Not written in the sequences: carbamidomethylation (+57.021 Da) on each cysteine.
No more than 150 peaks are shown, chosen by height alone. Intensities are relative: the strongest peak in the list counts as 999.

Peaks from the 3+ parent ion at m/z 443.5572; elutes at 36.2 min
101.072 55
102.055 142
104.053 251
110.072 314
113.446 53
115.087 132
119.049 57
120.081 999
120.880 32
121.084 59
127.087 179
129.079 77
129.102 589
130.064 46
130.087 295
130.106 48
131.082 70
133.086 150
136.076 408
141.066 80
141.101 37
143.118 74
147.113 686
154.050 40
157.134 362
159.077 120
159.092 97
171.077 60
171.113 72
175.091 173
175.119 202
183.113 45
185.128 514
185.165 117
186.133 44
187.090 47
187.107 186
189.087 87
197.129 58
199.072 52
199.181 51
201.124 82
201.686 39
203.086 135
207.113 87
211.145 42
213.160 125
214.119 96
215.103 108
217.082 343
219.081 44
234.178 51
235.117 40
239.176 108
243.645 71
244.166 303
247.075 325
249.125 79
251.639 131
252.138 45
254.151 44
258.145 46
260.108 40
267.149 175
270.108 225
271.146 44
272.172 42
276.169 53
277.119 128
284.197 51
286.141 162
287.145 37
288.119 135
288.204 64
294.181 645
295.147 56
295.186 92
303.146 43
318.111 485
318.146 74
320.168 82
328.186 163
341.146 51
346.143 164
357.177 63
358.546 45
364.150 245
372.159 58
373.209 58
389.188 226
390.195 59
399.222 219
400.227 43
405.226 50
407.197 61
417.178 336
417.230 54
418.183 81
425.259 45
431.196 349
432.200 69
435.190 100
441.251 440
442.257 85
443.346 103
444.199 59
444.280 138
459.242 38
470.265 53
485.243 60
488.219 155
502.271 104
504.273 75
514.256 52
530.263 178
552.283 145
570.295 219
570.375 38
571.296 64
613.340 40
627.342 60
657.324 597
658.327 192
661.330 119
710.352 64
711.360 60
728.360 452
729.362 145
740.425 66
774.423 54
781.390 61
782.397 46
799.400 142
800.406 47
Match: IAMDVAASEFFK - secure, 99%
PTMs: none
Molecular formula: C61H93N13O18S
Calculated monoisotopic mass: 1327.6482 Da
Intensity explained: 54%
Bond coverage: 9 of 11
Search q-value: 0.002
Precursor neutral mass: 1327.650 Da
Identified fragments:
120.081 → imm F
147.113 → y1
294.181 → y2
657.324 → y5
129.102 → y1-H2O
185.128 → b2
318.111 → AMD internal
728.360 → y6
441.251 → y3
157.134 → a2
431.196 → b4
417.178 → AMDV internal
130.087 → y1-NH3
104.053 → imm M
364.150 → SEF internal
270.108 → ASE-H2O internal
570.295 → y4
658.327 → y5 iso1
530.263 → b5
346.143 → MDV internal
286.141 → DVA internal
729.362 → y6 iso1
552.283 → y4-H2O
102.055 → imm E
799.400 → y7
288.119 → ASE internal
502.271 → a5
435.190 → ASEF internal
295.186 → y2 iso1
442.257 → y3 iso1
418.183 → AMDV internal iso1
432.200 → b4 iso1
710.352 → y6-H2O
571.296 → y4 iso1
357.177 → DVAA internal
781.390 → y7-H2O
121.084 → imm F iso1
276.169 → y2-H2O
130.106 → y1-H2O iso1
800.406 → y7 iso1
782.397 → y7-H2O iso1
186.133 → b2 iso1
287.145 → DVA internal iso1

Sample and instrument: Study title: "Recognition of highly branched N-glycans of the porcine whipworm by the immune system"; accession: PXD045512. In terms of species, the sample is from Trichuris suis. Proteolysis was carried out with trypsin. The mass spectrometer was Q Exactive.